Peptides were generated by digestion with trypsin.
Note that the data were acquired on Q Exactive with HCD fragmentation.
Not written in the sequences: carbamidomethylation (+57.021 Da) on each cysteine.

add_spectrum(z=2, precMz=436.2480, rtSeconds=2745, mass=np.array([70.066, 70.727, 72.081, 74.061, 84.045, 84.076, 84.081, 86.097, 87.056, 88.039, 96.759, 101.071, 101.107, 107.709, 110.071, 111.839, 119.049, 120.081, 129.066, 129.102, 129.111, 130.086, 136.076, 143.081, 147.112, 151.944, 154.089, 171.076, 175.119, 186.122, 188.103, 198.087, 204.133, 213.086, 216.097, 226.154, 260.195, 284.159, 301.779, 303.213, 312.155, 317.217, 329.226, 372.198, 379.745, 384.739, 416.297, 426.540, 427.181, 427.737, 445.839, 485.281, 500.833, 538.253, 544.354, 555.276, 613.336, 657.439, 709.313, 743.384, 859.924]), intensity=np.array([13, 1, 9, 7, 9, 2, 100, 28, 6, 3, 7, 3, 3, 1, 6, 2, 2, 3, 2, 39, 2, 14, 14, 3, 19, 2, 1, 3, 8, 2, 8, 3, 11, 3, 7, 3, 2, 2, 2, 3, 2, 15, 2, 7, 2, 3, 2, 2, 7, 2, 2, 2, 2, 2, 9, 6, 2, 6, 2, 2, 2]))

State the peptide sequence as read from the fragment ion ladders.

From precursor m/z 436.2480 and charge 2+, the neutral mass comes to 870.481 Da.

Start at 19.018 (water plus a proton) and follow the y series from the C-terminus:
y1 147.112: +128.094 = K
y2 204.133: +57.021 = G
y3 317.217: +113.084 = L/I
y? 743.384: +426.167 = unidentified residues
End of the y ladder to MH+: 128.10 = K

b series, read from the N-terminus, starting from a proton (1.007):
b2 226.154: +225.147 = a gap that fits K + P (order open)
b? 555.276: +329.122 = unidentified residues
Last b ion to whole peptide (MH+, less water): 298.20 = unidentified residues

The complement of y 743.384 lies 97.04 from b 226.154: P

These singly charged ions give only part of the sequence: KP[329.122]LGK. L = Leu or Ile.

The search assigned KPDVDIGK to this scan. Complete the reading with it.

DVD accounts for the 329.122 gap (calc. 329.122).
Its calculated mass is 870.481 Da, and the precursor gives 870.481.

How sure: 0.98
Fragment annotation: immonium P (70.066); immonium V (72.081); immonium K-NH3 (84.081); immonium L/I (86.097); immonium D (88.039); a1 (101.107); y1-H2O (129.102); y1-NH3 (130.086); y1 (147.112); y2-H2O (186.122); y2 (204.133); b2 (226.154); internal PDV (312.155); y3 (317.217); y7++ (372.198); internal PDVD (427.181); parent-NH3++ (427.737); b5-NH3 (538.253); b5 (555.276); y7 (743.384)